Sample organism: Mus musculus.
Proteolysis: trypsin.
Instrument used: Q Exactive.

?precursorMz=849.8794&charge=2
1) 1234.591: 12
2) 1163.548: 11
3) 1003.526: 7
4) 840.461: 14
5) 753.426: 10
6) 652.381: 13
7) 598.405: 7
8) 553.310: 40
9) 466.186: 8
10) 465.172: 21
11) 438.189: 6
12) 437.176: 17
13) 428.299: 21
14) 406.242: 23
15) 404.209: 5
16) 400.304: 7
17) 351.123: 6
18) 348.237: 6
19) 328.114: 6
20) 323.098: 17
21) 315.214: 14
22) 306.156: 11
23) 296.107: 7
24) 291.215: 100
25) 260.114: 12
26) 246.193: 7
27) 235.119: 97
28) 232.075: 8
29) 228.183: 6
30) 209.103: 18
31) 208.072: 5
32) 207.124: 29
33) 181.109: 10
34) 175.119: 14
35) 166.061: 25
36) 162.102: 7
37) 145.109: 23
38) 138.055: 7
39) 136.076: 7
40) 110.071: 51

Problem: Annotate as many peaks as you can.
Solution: 291.22 (y1), 406.24 (y2), 553.31 (y3), 652.38 (y4), 753.43 (y5), 840.46 (y6), 1003.53 (y7), 1163.55 (y8), 1234.59 (y9), 328.11 (b3), 465.17 (b4), 437.18 (a4), 181.11 (int HA-CO), 207.12 (int PH-CO), 209.10 (int HA), 232.08 (int AC(+57.02)), 235.12 (int PH), 306.16 (int PHA), 466.19 (int PHAC(+57.02)), 110.07 (immonium H), 136.08 (immonium Y), 145.11 (cleaved tag)

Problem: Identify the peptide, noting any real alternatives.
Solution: DDPHAC(+57.02)YSTVFDK(+144.10)
Match confidence: 99%

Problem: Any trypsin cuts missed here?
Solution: None were missed.